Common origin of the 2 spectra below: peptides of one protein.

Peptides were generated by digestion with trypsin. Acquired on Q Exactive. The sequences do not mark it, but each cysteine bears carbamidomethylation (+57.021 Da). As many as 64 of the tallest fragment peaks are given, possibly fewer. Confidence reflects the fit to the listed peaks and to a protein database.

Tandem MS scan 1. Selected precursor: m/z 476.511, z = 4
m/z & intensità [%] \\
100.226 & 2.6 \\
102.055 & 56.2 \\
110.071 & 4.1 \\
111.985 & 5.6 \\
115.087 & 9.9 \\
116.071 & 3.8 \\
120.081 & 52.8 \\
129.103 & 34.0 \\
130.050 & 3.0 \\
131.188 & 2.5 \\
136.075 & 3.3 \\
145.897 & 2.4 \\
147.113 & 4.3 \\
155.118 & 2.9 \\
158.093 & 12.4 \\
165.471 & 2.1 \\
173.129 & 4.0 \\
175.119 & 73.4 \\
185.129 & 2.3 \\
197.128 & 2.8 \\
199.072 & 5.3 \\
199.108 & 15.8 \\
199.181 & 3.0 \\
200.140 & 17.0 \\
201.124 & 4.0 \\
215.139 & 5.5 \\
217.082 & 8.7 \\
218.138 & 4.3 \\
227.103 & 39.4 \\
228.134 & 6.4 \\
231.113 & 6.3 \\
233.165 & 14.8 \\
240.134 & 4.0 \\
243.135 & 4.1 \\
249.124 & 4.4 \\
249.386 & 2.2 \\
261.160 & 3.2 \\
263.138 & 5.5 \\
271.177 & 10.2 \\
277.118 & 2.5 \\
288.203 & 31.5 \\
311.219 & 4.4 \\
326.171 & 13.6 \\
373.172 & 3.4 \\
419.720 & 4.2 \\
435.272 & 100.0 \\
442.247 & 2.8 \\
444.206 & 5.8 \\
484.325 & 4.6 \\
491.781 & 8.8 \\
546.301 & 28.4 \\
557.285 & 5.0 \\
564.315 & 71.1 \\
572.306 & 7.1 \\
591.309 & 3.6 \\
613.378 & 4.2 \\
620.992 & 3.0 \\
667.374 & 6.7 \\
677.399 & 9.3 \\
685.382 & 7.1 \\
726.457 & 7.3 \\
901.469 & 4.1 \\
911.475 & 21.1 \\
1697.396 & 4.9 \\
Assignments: 175.119 -> y1 +R; 288.203 -> y2 +I; 435.272 -> y3 +F; 218.138 -> y3^2; 564.315 -> y4 +E; 677.399 -> y5 +L; 373.172 -> b3 +KED; 444.206 -> b4 +A; 572.306 -> b5 +K; 685.382 -> b6 +L; 911.475 -> b8 +PE; 158.093 -> y1-NH3; 271.177 -> y2-NH3; 546.301 -> y4-H2O; 240.134 -> b2-H2O; 667.374 -> b6-H2O; 199.072 -> int. SE-H2O; 199.108 -> int. PE-CO; 200.140 -> int. AK; 215.139 -> int. EL-CO; 217.082 -> int. SE; 227.103 -> int. PE; 233.165 -> int. FI-CO; 243.135 -> int. EL; 249.124 -> int. EF-CO; 261.160 -> int. FI; 277.118 -> int. EF; 326.171 -> int. PEV; 102.055 -> E immonium; 120.081 -> F immonium
Best hit: KEDAKLPEVSELEFIR
Confidence in the match: confident, 99%

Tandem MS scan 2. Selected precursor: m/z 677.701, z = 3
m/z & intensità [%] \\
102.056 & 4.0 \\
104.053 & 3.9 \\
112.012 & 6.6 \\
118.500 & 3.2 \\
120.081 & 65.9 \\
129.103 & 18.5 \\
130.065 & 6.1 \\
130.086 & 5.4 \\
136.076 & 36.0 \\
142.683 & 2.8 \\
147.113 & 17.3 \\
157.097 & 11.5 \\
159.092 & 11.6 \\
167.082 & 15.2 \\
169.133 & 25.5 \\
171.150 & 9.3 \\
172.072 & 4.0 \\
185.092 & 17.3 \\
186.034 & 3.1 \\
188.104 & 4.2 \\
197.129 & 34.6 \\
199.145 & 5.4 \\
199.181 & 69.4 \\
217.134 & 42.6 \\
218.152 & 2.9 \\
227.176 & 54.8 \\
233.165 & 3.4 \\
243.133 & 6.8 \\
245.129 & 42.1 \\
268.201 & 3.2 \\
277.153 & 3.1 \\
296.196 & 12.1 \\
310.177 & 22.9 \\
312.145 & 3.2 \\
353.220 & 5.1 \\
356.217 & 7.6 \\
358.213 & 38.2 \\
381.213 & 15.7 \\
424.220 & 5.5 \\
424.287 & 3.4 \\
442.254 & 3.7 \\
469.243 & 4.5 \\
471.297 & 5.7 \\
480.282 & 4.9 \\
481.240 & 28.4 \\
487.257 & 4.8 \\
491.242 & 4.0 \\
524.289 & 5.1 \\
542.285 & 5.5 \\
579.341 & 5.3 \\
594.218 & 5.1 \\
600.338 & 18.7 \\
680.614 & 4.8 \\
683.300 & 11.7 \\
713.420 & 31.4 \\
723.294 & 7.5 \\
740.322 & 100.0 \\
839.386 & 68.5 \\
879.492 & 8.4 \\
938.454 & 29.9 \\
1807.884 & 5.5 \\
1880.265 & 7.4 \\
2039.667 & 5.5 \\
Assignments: 147.113 -> y1 +K; 310.177 -> y2 +Y; 424.220 -> y3 +N; 481.240 -> y4 +G; 683.300 -> y6 +SD; 740.322 -> y7 +G; 839.386 -> y8 +V; 938.454 -> y9 +V; 227.176 -> b2 +IL; 356.217 -> b3 +E; 600.338 -> b5 +PF; 713.420 -> b6 +L; 129.103 -> y1-H2O; 130.086 -> y1-NH3; 723.294 -> y7-NH3; 879.492 -> b8-H2O; 199.181 -> a2; 157.097 -> int. VG; 167.082 -> int. PS-H2O; 169.133 -> int. PV-CO; 171.150 -> int. VV-CO; 172.072 -> int. GN; 185.092 -> int. PS; 197.129 -> int. PV; 199.145 -> int. VV; 217.134 -> int. PF-CO; 243.133 -> int. LE; 245.129 -> int. PF; 296.196 -> int. PVV; 358.213 -> int. PFL; 381.213 -> int. PSPV; 480.282 -> int. PSPVV; 487.257 -> int. LEPF; 102.056 -> E immonium; 120.081 -> F immonium; 136.076 -> Y immonium
Best hit: ILEPFLPSPVVVGSDGNYK
Confidence in the match: confident, 99%

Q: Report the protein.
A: Probable glycine dehydrogenase (decarboxylating) subunit 2 (gcvP2, S6A4C1, Treponema pedis).

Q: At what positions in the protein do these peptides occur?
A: KEDAKLPEVSELEFIR (34-49), ILEPFLPSPVVVGSDGNYK (285-303).

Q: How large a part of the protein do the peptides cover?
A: covered=35; length=483 residues; coverage=7%